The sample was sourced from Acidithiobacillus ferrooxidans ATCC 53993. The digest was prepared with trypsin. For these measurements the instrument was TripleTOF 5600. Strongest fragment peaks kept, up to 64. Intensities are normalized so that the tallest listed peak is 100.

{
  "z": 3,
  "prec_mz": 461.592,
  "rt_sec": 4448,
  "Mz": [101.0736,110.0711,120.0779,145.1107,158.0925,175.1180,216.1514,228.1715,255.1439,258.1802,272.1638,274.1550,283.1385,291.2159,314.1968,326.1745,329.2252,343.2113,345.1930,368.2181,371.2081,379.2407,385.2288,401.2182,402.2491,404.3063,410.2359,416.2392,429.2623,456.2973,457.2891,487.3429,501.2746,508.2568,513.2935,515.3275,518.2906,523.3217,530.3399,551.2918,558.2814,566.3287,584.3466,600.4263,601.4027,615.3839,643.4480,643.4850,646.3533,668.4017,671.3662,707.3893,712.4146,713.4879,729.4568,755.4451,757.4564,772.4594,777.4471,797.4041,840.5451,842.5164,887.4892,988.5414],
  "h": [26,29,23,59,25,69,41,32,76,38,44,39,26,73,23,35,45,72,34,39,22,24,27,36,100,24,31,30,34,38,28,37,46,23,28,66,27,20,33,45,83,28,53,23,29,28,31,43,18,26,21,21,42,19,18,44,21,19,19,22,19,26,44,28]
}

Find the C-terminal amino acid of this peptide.
Arginine, written R.

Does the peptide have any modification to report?
Yes. What should be reported: an iTRAQ 4-plex tag on the N-terminus.

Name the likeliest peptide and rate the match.
(itraq4)-MPAGGIQQIAPR (confidence 0.99)

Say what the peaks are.
145.1107 [cleaved tag], 158.0925 [y1-NH3], 175.1180 [y1], 255.1439 [y2-NH3], 283.1385 [internal-PAGG], 343.2113 [y3], 416.2392 [a3], 456.2973 [y4], 558.2814 [b5], 584.3466 [y5], 671.3662 [b6], 712.4146 [y6]

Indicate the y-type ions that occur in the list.
y1, y3, y4, y5 and y6.

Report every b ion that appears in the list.
b5 and b6.